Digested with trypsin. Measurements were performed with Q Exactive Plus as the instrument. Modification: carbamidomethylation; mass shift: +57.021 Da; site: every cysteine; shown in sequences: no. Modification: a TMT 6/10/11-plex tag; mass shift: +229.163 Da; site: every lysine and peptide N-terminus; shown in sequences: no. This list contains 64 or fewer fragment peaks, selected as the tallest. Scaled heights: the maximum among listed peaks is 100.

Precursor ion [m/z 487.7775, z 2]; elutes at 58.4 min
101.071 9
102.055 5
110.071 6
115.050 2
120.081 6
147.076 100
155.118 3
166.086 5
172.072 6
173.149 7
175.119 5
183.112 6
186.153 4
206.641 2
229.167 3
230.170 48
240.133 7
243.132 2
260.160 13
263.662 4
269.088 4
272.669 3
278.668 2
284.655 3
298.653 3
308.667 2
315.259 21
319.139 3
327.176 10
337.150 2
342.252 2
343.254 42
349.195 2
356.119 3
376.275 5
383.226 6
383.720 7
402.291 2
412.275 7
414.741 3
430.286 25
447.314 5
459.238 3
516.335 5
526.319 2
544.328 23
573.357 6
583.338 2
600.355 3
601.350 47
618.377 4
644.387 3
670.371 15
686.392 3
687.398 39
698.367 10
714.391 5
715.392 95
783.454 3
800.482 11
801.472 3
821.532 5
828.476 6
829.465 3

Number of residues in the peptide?
Residue count: 7.

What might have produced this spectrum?
#1 ISNGNIQ, high, 99%

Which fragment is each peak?
| m/z | ion |
|---|---|
| 147.076 | y1 |
| 715.392 | b5 |
| 230.170 | whole tag |
| 601.350 | b4 |
| 343.254 | b1 |
| 687.398 | a5 |
| 430.286 | b2 |
| 544.328 | b3 |
| 315.259 | a1 |
| 260.160 | y2 |
| 800.482 | a6 |
| 698.367 | b5-NH3 |
| 101.071 | immonium Q |
| 412.275 | b2-H2O |
| 573.357 | a4 |
| 828.476 | b6 |
| 172.072 | NG internal |
| 516.335 | a3 |
| 583.338 | b4-H2O |
| 526.319 | b3-H2O |
| 402.291 | a2 |
| 243.132 | y2-NH3 |

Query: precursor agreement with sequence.
theoretical_mz=487.7771; error=+0.9 ppm.

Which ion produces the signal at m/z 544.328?
What appears at m/z 544.328 is b3, namely the first 3 residues (ISN), charge 1+.

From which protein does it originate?
Ryanodine receptor 3 (RYR3, A0A5F5Q173), residues 186 to 192 (other genes whose proteins hold it: 2).